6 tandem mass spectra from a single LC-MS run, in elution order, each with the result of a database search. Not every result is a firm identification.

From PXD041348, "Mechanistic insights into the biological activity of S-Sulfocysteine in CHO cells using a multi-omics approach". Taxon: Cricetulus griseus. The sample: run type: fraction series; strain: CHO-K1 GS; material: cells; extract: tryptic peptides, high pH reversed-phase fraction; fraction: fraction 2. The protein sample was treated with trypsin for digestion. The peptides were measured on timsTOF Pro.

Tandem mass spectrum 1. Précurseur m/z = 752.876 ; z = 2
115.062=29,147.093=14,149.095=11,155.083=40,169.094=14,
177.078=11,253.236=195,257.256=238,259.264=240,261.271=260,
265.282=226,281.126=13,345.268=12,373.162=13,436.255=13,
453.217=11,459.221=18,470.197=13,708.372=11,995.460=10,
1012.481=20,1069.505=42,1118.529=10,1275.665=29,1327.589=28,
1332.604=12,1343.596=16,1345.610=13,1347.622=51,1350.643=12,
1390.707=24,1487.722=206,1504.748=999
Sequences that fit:
#1 [+304.2071]-MGPGAASGGERPN: 80%
Peak assignments: 436.255 = b1, 995.460 = y11-NH3, 1012.481 = y11, 1069.505 = y12, 1275.665 = b11, 1504.748 = precursor

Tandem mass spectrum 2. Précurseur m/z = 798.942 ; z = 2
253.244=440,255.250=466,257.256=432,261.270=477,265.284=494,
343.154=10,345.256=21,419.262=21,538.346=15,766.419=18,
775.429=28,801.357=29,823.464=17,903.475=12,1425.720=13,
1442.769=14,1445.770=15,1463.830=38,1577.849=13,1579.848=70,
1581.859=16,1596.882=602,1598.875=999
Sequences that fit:
#1 [+304.2071]-NGALDQQK[+304.2071]D: 65%
Peak assignments: 419.262 = b1, 775.429 = b5, 903.475 = b6, 1463.830 = b8, 1596.882 = precursor

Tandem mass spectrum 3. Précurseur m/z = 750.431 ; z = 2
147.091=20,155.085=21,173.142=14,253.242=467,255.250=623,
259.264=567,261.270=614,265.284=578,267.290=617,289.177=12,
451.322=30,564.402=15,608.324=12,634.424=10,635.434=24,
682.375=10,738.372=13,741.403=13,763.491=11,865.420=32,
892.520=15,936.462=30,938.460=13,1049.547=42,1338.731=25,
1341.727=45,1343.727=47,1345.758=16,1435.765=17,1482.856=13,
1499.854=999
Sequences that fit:
#1 [+304.2071]-SESEQALK[+304.2071]: 60%
#2 [+304.2071]-SNTEEALK[+304.2071]: 15%
Peak assignments, assuming the first: 451.322 = y1, 564.402 = y2, 608.324 = b3, 635.434 = y3, 763.491 = y4, 865.420 = b5, 936.462 = b6, 1049.547 = b7, 1499.854 = precursor

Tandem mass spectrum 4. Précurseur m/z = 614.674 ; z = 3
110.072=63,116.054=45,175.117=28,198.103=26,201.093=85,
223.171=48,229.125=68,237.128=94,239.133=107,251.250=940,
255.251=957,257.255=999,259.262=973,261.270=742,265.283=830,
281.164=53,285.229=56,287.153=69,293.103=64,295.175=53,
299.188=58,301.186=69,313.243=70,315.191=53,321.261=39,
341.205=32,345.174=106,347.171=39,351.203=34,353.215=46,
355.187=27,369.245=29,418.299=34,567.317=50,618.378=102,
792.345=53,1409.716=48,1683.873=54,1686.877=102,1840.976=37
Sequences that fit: no confident match

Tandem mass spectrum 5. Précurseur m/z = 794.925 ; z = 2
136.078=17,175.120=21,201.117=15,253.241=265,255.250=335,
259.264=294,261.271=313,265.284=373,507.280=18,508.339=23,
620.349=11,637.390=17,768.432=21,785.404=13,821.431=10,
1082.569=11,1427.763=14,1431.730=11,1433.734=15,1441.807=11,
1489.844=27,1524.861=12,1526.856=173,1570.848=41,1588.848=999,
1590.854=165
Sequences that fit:
#1 [+304.2071]-SDLSNMEGK[+304.2071]: 85%
Peak assignments: 507.280 = b2, 508.339 = y2, 620.349 = b3, 637.390 = y3, 768.432 = y4, 821.431 = b5, 1082.569 = y7, 1588.848 = precursor

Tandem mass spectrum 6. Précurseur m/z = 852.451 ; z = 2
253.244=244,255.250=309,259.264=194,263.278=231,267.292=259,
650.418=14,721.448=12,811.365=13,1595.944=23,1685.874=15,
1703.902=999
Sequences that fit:
#1 [+304.2071]-DEMMATAAQK[+304.2071]: 90%
Peak assignments: 650.418 = y3, 721.448 = y4, 811.365 = b4, 1703.902 = precursor